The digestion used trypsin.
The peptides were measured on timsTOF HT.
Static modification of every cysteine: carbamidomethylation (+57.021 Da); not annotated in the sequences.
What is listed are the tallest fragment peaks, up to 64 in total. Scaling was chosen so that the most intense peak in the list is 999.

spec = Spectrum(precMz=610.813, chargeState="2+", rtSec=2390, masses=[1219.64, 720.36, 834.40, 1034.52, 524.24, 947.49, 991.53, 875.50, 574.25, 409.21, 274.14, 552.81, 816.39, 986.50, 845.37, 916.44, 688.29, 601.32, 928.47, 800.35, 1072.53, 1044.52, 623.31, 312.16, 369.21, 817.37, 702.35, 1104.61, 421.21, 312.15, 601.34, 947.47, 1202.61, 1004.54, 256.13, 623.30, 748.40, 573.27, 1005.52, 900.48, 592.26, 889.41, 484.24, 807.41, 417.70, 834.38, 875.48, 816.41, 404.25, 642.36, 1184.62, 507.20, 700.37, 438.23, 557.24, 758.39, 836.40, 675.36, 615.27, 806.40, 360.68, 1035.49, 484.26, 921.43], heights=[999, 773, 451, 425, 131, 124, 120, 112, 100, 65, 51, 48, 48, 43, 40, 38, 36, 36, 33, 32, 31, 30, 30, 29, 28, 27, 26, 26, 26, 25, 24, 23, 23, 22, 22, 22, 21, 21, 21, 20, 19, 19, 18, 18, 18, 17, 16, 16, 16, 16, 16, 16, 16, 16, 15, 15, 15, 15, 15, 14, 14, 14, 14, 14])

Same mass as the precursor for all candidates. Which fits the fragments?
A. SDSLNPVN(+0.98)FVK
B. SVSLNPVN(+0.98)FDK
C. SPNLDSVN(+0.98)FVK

SVSLNPVN(+0.98)FDK, labeled B. b and y ion matches: 0 for A, 11 for B and 0 for C.

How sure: very high, 99%
Ion assignments:
m/z 256.13: b3-H2O
m/z 274.14: b3
m/z 312.16: y5²⁺
m/z 360.68: y6²⁺
m/z 369.21: b4-H2O
m/z 409.21: y3
m/z 417.70: y7²⁺
m/z 484.24: b5-NH3
m/z 507.20: y4-NH3
m/z 524.24: y4
m/z 574.25: internal PVN(+0.98)FD
m/z 623.31: y5
m/z 702.35: y6-H2O
m/z 720.36: y6
m/z 816.39: y7-H2O
m/z 817.37: y7-NH3
m/z 834.40: y7
m/z 947.49: y8
m/z 1034.52: y9